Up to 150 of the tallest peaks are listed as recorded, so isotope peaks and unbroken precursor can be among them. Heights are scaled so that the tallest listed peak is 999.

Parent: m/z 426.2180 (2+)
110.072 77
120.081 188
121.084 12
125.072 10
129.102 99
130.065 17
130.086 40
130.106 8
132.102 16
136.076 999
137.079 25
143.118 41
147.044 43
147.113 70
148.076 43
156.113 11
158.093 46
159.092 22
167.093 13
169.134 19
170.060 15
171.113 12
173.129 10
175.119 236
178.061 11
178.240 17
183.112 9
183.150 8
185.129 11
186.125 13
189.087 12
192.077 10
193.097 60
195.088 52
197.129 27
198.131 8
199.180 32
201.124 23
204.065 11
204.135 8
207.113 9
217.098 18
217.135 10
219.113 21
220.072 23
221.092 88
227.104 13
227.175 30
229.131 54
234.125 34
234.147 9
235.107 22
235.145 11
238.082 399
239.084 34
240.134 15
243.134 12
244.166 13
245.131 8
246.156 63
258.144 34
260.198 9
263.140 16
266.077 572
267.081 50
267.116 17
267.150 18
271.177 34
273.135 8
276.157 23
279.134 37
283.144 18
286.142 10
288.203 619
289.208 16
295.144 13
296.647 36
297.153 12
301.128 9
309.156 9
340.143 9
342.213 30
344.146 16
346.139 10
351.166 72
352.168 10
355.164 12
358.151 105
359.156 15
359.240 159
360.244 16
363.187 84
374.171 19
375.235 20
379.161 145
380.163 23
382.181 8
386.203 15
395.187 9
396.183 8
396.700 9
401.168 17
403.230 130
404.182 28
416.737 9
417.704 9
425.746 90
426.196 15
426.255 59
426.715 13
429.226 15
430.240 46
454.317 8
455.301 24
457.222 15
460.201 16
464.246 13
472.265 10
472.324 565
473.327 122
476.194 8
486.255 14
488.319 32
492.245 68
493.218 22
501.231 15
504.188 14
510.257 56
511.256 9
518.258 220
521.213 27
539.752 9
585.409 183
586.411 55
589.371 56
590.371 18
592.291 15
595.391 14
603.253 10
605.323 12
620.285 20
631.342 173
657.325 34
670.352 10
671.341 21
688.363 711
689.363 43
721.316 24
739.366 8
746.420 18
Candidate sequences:
  YGIDDLR [near certain, 99%]
Molecular formula: C37H58N10O13 | Precursor mass error: +3.5 ppm | Matched intensity: 41% | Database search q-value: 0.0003 | Precursor neutral mass: 850.421 Da | Order not shown by the fragments: none
Peak assignments: [(136.08, "imm. Y"), (137.08, "imm. Y M+1"), (143.12, "internal GI-CO"), (158.09, "y1-NH3"), (171.11, "internal GI"), (175.12, "y1"), (193.10, "a2"), (221.09, "b2"), (271.18, "y2-NH3"), (286.14, "internal GID"), (288.20, "y2"), (289.21, "y2 M+1"), (344.15, "internal IDD"), (386.20, "y3-NH3"), (401.17, "internal GIDD"), (403.23, "y3"), (417.70, "p-NH3(2+)"), (501.23, "y4-NH3"), (518.26, "y4"), (631.34, "y5"), (670.35, "y6-H2O"), (671.34, "y6-NH3"), (688.36, "y6"), (689.36, "y6 M+1")]
Probable co-eluting peptide: YGHYVFFSEK, charge 3, m/z 426.20; its peaks: y1 147.11, y2 276.16, b3 358.15, y3 363.19, y4 510.26, b4 521.21, b5 620.29, y5 657.33

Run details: The biological material was derived from Moorella thermoacetica ATCC 39073. The sample: strain: ATCC 39073. Digestion: trypsin. The mass spectrometer used was Orbitrap Fusion Lumos, with HCD as the fragmentation method.